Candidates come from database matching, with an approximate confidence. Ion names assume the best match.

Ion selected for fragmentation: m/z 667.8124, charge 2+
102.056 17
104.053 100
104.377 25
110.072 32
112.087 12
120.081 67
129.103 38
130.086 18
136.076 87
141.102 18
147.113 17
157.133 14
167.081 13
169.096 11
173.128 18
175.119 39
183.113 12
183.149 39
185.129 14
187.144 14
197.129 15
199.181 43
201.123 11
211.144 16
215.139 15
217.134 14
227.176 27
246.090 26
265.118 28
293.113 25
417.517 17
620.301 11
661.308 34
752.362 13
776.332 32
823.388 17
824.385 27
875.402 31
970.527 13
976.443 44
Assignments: 175.119 y1, 661.308 y5, 776.332 y6, 875.402 y7, 976.443 y8, 246.090 b3, 102.056 Imm-E, 104.053 Imm-M, 112.087 Imm-R-NH3
Suggested sequence: GGMLTVDWNGER, high
Molecular formula: C56H87N17O19S
Precursor mass error: +1.3 ppm
Intensity explained: 32%
Bond coverage: 6 of 11
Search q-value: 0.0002
Protein's organism: Bordetella bronchiseptica
Precursor neutral mass: 1333.610 Da
Order not shown by the fragments: G1-M3, W8-E11

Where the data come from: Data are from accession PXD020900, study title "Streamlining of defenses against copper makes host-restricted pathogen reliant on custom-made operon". Taxon: Bordetella bronchiseptica. The proteins underwent trypsin digestion. Spectrometer: Q Exactive.